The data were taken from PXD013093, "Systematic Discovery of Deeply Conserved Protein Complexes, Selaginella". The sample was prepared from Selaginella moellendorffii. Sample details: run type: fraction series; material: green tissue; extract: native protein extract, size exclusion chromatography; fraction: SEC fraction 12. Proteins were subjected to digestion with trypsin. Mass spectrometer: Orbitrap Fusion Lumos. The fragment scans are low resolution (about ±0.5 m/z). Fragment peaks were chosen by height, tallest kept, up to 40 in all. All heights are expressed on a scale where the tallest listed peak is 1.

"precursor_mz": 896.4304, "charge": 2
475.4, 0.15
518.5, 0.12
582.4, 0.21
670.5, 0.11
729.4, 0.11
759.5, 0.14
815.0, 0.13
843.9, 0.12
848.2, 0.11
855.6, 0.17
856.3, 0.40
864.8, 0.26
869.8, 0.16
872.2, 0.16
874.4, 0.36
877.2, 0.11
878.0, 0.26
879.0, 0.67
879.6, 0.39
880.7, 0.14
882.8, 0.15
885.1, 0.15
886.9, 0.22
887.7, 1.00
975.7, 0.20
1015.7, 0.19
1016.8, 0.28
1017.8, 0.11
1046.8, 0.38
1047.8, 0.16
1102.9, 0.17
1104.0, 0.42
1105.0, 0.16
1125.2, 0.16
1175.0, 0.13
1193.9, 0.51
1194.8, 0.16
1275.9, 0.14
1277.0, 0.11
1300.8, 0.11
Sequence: QQDNIM[Oxidation]ATDNAVSALGK [90%]
PTMs: oxidation on M6
Elemental formula: C72H122N22O29S
Intensity explained: 40%
Measured neutral mass: 1790.846 Da
Matched peaks:
* 475.4 = y5+
* 582.4 = b5-NH3+
* 729.4 = b6-NH3+
* 759.5 = y8+
* 874.4 = y9+
* 887.7 = p-H2O++
* 975.7 = y10+
* 1015.7 = b9-H2O+
* 1046.8 = y11+
* 1047.8 = y11+ iso1
* 1193.9 = y12+
* 1194.8 = y12+ iso1
* 1300.8 = b12-NH3+